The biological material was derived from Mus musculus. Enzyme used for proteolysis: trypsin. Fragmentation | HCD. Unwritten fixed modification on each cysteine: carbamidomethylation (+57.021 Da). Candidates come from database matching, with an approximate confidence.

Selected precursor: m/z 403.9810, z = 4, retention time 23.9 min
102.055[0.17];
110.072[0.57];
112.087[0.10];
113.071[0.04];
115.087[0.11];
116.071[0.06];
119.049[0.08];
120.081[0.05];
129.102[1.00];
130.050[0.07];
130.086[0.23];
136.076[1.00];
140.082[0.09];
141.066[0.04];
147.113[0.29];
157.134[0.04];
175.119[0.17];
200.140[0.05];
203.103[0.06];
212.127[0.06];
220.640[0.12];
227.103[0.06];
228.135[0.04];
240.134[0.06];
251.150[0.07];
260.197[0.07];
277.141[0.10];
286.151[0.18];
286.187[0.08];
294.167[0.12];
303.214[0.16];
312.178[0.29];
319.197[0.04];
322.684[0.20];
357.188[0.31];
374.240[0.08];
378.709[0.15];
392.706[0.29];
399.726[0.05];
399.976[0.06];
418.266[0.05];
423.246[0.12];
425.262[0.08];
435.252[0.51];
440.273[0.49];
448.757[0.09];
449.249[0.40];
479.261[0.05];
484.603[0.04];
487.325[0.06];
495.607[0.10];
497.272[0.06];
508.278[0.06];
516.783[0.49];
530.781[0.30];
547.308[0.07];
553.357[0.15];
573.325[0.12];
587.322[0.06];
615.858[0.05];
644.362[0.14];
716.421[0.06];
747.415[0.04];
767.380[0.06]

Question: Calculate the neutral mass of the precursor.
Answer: Multiplying (m/z − 1.00728) by 4 gives a neutral mass of 1611.895 Da.

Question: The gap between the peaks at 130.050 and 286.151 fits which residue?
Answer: Gap 156.101: arginine (R), residue mass 156.101.

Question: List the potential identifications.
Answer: [Acetyl]-SRPSSRAIYLHRK, 99%

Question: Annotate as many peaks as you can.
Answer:
ion	m/z
y(1)	147.11
y(2)	303.21
y(3)	440.27
y(3)(2+)	220.64
y(4)	553.36
y(5)	716.42
y(10)(2+)	615.86
b(1)	130.05
b(2)	286.15
b(6)(2+)	357.19
b(7)(2+)	392.71
b(8)(2+)	449.25
b(9)(2+)	530.78
b(10)(2+)	587.32
y(1)-H2O	129.10
y(1)-NH3	130.09
y(2)-NH3	286.19
y(3)-NH3	423.25
y(3)-NH3(2+)	212.13
b(7)-NH3	767.38
a(1)	102.06
precursor-NH3(4+)	399.73
LH internal	251.15
HR internal	294.17
immonium H	110.07
immonium R-NH3	112.09
immonium Y	136.08
precursor-NH3(4+) iso1	399.98
Probably co-isolated: YPEVTAK, charge 2, m/z 404.22; its peaks: y(3) 319.20, y(4) 418.27, y(5) 547.31, y(6) 644.36